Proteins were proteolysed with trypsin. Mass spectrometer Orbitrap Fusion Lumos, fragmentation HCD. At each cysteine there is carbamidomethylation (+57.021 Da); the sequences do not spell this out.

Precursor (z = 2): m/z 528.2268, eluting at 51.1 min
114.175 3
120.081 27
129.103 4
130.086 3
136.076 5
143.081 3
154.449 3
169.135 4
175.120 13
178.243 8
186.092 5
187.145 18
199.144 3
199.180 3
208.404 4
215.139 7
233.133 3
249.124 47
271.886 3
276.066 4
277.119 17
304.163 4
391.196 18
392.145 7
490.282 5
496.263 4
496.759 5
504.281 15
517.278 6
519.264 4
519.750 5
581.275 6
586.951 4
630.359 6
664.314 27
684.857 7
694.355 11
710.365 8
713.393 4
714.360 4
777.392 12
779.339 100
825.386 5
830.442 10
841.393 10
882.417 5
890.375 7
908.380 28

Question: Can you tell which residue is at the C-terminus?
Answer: Arginine, written R.

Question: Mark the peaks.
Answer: immonium F (120.081), y1 (175.120), a2 (249.124), internal DC (276.066), b2 (277.119), y2 (304.163), y3 (391.196), b3 (392.145), y4 (504.281), y5 (664.314), y6 (779.339), y7-H2O (890.375), y7 (908.380)

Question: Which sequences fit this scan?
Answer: FEDCISER - high, 99%